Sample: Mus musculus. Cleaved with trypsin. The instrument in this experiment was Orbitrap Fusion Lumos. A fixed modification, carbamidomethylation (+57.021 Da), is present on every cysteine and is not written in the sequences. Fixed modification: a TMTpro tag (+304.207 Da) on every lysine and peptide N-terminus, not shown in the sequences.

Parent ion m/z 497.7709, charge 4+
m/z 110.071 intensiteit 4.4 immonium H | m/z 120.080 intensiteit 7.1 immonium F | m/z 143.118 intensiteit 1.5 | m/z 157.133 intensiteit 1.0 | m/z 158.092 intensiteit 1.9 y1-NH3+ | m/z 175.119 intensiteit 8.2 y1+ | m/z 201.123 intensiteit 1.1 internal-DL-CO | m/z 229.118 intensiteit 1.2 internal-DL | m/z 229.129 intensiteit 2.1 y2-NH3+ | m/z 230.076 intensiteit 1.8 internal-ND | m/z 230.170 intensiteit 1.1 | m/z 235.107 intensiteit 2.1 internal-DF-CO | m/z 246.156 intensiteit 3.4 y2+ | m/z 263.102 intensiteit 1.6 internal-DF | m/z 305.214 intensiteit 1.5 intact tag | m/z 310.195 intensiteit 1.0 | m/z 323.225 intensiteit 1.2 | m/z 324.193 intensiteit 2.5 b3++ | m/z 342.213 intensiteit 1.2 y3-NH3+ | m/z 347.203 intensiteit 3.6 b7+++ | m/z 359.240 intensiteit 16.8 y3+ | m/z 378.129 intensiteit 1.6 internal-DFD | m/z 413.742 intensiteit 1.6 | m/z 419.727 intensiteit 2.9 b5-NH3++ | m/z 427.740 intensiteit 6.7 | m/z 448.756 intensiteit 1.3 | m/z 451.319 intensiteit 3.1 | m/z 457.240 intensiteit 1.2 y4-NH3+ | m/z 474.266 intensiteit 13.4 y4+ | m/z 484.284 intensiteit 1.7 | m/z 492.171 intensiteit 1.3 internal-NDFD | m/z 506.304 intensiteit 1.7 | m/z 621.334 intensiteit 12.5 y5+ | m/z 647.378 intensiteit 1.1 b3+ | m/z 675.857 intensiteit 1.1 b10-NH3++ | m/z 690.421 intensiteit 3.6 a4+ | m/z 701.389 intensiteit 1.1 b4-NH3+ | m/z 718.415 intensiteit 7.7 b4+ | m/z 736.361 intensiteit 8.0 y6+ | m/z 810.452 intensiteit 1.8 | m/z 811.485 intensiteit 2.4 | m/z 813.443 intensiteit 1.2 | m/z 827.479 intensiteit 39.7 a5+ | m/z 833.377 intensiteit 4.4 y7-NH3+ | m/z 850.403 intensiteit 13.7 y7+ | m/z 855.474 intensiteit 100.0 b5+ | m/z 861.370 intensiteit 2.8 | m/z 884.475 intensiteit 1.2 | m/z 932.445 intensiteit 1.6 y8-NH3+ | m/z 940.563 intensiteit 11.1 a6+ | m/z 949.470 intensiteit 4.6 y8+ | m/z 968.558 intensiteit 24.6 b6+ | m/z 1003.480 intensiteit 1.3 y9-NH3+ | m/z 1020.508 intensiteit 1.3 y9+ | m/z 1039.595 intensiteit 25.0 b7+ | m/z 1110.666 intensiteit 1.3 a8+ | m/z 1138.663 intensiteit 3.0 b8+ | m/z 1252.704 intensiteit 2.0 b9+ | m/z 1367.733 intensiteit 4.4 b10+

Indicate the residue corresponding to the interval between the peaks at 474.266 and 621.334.
The spacing comes out at 147.068. That corresponds to phenylalanine (F), residue mass 147.068.

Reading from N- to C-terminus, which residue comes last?
R, that is, arginine.

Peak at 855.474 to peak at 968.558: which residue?
They sit 113.084 apart, and that matches leucine or isoleucine (L/I) (residue mass 113.084).

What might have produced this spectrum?
RGEAHLAVNDFDLAR
Match confidence: 99%
Runners-up: n/a